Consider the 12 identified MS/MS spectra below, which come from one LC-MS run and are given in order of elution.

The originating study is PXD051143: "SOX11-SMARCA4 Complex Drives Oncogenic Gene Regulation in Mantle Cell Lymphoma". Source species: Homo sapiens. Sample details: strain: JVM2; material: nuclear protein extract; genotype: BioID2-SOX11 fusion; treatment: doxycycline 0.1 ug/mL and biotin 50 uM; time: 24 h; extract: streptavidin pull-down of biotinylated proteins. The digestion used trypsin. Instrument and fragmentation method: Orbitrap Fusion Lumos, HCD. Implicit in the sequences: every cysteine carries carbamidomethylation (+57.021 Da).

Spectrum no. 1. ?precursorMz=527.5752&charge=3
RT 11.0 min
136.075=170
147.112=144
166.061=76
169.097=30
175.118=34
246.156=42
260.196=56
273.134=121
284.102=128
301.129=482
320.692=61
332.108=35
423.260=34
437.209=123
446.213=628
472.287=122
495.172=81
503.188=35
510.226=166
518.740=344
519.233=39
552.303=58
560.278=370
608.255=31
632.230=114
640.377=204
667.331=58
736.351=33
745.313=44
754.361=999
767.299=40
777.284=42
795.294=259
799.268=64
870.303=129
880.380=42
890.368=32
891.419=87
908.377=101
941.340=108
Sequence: DCEHGEAAAPAPTVR
Certainty: 0.90
Mass error: -0.7 ppm
Bonds covered: 5 of 14
Assignments:
y1: 175.118
y6^2: 320.692
y4: 472.287
y6: 640.377
b7: 799.268
b8: 870.303
b9: 941.340
Another precursor seems to contribute: YHSDEYIK (2+), giving y1 147.112, y2 260.196, b2 301.129, y3 423.260, b4 503.188, y4 552.303, b5 632.230, y5 667.331, y6 754.361, b6 795.294, y7 891.419, b7 908.377

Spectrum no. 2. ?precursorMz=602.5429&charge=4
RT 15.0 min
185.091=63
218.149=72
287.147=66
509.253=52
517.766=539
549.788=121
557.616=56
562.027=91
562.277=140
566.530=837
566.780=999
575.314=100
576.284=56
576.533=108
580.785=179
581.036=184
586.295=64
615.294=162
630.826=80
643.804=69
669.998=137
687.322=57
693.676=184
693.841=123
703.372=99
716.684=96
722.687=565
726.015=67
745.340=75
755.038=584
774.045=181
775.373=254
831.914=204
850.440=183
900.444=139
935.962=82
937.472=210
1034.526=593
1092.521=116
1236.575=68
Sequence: SGPSAHAHLYSQHPSFQTQQAK
Certainty: 0.99
Mass error: -1.7 ppm
Bonds covered: 17 of 21
Assignments:
int PS: 185.091
y2: 218.149
y9-NH3^2: 509.253
y9^2: 517.766
y20^4: 566.530
y20^4+i: 566.780
y5: 575.314
y21^4: 580.785
y21^4+i: 581.036
y10^2: 586.295
y17^3: 669.998
b13^2: 687.322
y18^3: 693.676
y12^2: 693.841
y6: 703.372
y19^3: 722.687
b8: 745.340
y20^3: 755.038
y21^3: 774.045
y13^2: 775.373
y14^2: 831.914
y7: 850.440
y15^2: 900.444
y16^2: 935.962
y8: 937.472
y9: 1034.526
b12: 1236.575

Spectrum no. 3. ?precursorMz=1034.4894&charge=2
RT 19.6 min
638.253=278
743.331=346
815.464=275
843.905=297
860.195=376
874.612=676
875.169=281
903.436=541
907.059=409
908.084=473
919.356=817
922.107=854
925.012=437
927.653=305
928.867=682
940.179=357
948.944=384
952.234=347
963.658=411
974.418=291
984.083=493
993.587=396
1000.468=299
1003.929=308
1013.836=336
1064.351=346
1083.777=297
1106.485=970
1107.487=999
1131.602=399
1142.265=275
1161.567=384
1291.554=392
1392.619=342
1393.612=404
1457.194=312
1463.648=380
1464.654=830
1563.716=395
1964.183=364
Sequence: YLTQVATGQPHEGSSYSSR
Certainty: 0.90
Mass error: -0.7 ppm
Bonds covered: 5 of 18
Assignments:
y7: 743.331
y10: 1106.485
y10+i: 1107.487
y12: 1291.554
y13: 1392.619
y13+i: 1393.612
y14: 1463.648

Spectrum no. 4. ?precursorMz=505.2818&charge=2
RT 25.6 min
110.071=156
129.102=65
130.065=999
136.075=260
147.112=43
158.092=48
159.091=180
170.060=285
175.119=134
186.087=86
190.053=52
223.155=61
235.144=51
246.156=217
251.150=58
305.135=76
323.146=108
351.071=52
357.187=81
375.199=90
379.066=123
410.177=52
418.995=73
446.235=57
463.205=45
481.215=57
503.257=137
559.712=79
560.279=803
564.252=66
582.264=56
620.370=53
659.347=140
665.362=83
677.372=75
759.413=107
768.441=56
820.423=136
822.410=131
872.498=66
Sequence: HLNAQLWK
Certainty: 0.90
Mass error: -1.4 ppm
Bonds covered: 4 of 7
Assignments:
immonium H: 110.071
y1-H2O: 129.102
y1: 147.112
immonium W: 159.091
a2: 223.155
b2: 251.150
b6: 677.372
y6: 759.413
y7: 872.498

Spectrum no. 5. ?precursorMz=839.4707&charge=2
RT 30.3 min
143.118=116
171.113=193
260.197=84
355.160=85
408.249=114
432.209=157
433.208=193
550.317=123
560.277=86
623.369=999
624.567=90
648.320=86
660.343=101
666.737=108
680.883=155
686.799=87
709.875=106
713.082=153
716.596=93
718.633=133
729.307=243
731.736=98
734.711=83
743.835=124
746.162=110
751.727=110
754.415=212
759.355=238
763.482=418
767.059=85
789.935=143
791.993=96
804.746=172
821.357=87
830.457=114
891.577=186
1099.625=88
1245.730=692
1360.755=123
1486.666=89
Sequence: VAFDPEQKPLHGVLK
Certainty: 0.99
Mass error: +1.1 ppm
Bonds covered: 8 of 14
Assignments:
a2: 143.118
b2: 171.113
y2: 260.197
int PEQ: 355.160
b4: 433.208
y11^2: 623.369
b12^2: 660.343
y12^2: 680.883
b13^2: 709.875
y13^2: 754.415
y7: 763.482
y14^2: 789.935
parent-H2O^2: 830.457
y8: 891.577
y11: 1245.730
y12: 1360.755

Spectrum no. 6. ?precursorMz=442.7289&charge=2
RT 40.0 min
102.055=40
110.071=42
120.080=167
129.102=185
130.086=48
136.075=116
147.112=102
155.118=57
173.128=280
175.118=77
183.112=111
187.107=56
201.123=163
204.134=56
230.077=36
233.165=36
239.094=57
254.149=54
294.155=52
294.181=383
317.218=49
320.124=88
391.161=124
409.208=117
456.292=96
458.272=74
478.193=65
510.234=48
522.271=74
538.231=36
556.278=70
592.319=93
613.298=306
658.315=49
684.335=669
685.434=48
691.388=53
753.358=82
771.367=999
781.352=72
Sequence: LSAGFDFK
Certainty: 0.99
Mass error: -0.8 ppm
Bonds covered: 7 of 7
Assignments:
immonium F: 120.080
y1-H2O: 129.102
y1-NH3: 130.086
y1: 147.112
a2: 173.128
b2-H2O: 183.112
b2: 201.123
b3-H2O: 254.149
y2: 294.181
int GFD: 320.124
int AGFD: 391.161
y3: 409.208
y4: 556.278
y5: 613.298
y6: 684.335
y7-H2O: 753.358
y7: 771.367

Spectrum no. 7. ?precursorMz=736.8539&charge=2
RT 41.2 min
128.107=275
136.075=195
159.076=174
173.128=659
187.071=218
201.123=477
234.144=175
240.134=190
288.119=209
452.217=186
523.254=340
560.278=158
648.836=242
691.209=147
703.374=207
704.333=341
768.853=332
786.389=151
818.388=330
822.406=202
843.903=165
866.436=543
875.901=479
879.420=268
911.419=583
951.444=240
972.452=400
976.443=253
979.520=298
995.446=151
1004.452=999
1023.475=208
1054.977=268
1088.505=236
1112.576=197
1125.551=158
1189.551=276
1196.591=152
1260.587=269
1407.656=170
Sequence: YSNELYELQASR
Certainty: 0.90
Mass error: -0.7 ppm
Bonds covered: 3 of 11
Assignments:
immonium Y: 136.075
y6: 703.374
y7: 866.436
y8: 979.520
b8-NH3: 995.446

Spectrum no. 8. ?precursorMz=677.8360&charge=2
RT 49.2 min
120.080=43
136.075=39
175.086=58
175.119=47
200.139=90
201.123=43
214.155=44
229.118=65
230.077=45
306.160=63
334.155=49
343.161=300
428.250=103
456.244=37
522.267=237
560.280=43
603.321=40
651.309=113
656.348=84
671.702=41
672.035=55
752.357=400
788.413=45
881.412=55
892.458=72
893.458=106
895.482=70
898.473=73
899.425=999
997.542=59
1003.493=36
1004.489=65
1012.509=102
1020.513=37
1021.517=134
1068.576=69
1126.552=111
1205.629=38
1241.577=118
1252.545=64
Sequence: IDNIFTEPYSR
Certainty: 0.99
Mass error: +0.7 ppm
Bonds covered: 8 of 10
Assignments:
immonium F: 120.080
immonium Y: 136.075
y1: 175.119
a2: 201.123
b2: 229.118
int DN: 230.077
b3: 343.161
a4: 428.250
b4: 456.244
y4: 522.267
y5: 651.309
y6: 752.357
y7-H2O: 881.412
y7: 899.425
y8: 1012.509
y9: 1126.552
y10: 1241.577

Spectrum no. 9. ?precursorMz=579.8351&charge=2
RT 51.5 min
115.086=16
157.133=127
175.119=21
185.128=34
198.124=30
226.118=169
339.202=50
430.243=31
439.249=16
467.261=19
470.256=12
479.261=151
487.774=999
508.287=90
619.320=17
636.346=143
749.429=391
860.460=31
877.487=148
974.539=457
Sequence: AIPQLQGYLR
Certainty: 0.99
Mass error: -0.0 ppm
Bonds covered: 6 of 9
Assignments:
a2: 157.133
y1: 175.119
b2: 185.128
int PQ-CO: 198.124
int PQ: 226.118
int IPQ: 339.202
y7^2: 439.249
int PQLQ: 467.261
y8-NH3^2: 479.261
y8^2: 487.774
y4: 508.287
y5-NH3: 619.320
y5: 636.346
y6: 749.429
y7-NH3: 860.460
y7: 877.487
y8: 974.539

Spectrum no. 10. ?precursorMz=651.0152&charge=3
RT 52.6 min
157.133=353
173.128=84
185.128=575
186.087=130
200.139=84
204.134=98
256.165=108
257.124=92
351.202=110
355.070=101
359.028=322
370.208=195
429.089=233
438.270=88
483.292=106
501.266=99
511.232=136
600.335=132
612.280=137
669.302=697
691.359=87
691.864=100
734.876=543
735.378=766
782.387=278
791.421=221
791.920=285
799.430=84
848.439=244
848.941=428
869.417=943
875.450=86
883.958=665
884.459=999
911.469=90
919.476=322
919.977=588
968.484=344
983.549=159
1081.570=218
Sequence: LAANISGDKLVSLGTCFGK
Certainty: 0.99
Mass error: -0.3 ppm
Bonds covered: 15 of 18
Assignments:
a2: 157.133
b2: 185.128
int AN: 186.087
y2: 204.134
b3: 256.165
int AAN: 257.124
y3: 351.202
b4: 370.208
b5: 483.292
y4: 511.232
y5: 612.280
y6: 669.302
y13^2: 691.359
y13^2+i: 691.864
y14^2: 734.876
y14^2+i: 735.378
y7: 782.387
y15^2: 791.421
b16-H2O^2: 791.920
y16^2: 848.439
y16^2+i: 848.941
y8: 869.417
y17-NH3^2: 875.450
y17^2: 883.958
y17^2+i: 884.459
y18^2: 919.476
y18^2+i: 919.977
y9: 968.484
b10: 983.549
y10: 1081.570

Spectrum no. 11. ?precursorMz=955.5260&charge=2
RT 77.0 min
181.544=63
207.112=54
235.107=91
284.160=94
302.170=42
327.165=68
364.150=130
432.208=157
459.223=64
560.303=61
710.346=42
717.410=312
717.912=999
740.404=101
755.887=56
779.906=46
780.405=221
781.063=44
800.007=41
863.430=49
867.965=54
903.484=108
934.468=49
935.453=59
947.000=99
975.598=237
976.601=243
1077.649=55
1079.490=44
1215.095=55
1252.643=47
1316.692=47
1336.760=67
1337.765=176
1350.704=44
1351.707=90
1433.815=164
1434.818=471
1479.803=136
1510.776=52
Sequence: SFELPPYTPPPILSPVR
Certainty: 0.90
Mass error: +1.3 ppm
Bonds covered: 5 of 16
Assignments:
a2: 207.112
b2: 235.107
int SPV: 284.160
b3: 364.150
b4-H2O: 459.223
y13^2: 717.410
b8: 935.453
y9: 975.598
y9+i: 976.601
y12: 1336.760
y13: 1433.815

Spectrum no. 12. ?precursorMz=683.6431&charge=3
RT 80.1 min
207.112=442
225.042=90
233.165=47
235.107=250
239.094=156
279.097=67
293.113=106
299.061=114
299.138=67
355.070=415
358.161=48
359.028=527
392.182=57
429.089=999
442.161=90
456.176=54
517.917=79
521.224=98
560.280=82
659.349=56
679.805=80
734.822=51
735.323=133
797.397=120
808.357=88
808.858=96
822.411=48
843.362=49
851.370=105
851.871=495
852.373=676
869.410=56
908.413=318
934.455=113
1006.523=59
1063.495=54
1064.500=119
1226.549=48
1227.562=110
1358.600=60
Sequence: SFISEQMYEHFQEAFR
Certainty: 0.90
Mass error: -1.1 ppm
Bonds covered: 6 of 15
Assignments:
a2: 207.112
b2: 235.107
y11-NH3^2: 734.822
y6: 797.397
y13^2: 851.370
y7: 934.455
y8: 1063.495
y9: 1226.549